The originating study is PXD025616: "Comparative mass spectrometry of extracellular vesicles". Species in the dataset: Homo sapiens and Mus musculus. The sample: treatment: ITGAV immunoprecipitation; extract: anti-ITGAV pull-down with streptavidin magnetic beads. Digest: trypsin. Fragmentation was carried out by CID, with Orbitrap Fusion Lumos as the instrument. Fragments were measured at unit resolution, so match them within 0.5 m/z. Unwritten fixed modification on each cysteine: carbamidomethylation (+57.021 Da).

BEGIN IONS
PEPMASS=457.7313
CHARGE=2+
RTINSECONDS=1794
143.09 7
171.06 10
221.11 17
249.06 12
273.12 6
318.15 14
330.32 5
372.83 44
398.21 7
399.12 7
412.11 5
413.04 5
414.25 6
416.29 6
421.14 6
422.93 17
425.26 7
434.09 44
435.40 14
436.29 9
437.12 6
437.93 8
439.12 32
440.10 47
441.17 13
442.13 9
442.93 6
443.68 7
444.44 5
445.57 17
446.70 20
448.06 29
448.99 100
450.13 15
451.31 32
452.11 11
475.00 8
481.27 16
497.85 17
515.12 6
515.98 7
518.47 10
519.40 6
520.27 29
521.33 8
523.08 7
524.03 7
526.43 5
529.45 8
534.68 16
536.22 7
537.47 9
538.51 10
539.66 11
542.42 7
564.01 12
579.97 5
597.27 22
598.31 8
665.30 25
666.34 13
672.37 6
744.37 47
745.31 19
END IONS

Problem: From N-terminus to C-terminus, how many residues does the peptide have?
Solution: Length: 8 residues.

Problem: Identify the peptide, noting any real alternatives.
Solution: GIFYGMAR
Chance of being right: 0.95

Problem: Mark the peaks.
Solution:
* 143.09 = a2
* 171.06 = b2
* 318.15 = b3
* 372.83 = y6(2+)
* 434.09 = y4
* 448.99 = prec-H2O(2+)
* 481.27 = b4
* 520.27 = b5-H2O
* 521.33 = b5-H2O M+1
* 597.27 = y5
* 598.31 = y5 M+1
* 744.37 = y6
* 745.31 = y6 M+1

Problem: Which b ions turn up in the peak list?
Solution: b2, b3 and b4.

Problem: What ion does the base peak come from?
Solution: The signal at m/z 448.99 corresponds to prec-H2O(2+), namely the whole peptide after loss of water.

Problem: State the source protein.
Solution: ATP-binding cassette sub-family C member 3 (ABCC3, O15438, Homo sapiens), residues 1515 to 1522.